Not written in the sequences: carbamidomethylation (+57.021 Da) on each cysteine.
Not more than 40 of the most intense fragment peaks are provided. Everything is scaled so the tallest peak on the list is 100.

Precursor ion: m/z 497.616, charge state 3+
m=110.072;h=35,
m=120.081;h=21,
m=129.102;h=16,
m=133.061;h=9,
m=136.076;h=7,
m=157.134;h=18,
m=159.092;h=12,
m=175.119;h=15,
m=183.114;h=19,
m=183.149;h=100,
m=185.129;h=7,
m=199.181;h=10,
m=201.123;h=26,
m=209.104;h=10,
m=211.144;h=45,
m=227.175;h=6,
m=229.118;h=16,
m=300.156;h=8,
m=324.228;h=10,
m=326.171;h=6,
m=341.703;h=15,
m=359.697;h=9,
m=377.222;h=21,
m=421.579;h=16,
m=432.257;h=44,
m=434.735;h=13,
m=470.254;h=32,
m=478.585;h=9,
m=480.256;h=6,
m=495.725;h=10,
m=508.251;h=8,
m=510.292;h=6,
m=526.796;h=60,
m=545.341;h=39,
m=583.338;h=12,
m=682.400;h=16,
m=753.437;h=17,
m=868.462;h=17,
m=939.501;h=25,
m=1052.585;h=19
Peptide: LDPILADAHLGLSR [very high]
Elemental formula: C66H111N19O20 | Matched intensity: 84% | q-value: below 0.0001 | Protein: MJ0042 family finger-like domain/tetratricopeptide repeat protein (MXAN_1942, Q1DAZ3) | Location: 1302-1315 | Taxon: Myxococcus xanthus | Observed mass: 1489.826 Da
Fragment annotation: 175.119 y1, 432.257 y4, 545.341 y5, 682.400 y6, 341.703 y6++, 753.437 y7, 377.222 y7++, 868.462 y8, 434.735 y8++, 939.501 y9, 470.254 y9++, 1052.585 y10, 526.796 y10++, 583.338 y11++, 421.579 y12+++, 229.118 b2, 326.171 b3, 201.123 a2, 157.134 int LA-CO, 183.149 int PI-CO, 185.129 int LA, 199.181 int IL-CO, 209.104 int AH, 211.144 int PI, 227.175 int IL, 300.156 int LAD, 324.228 int PIL, 510.292 int PILAD, 110.072 immonium H

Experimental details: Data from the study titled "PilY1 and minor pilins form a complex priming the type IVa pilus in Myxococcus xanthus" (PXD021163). Sample: Myxococcus xanthus DK 1622. The peptides come from proteins digested with trypsin. The instrument was Q Exactive.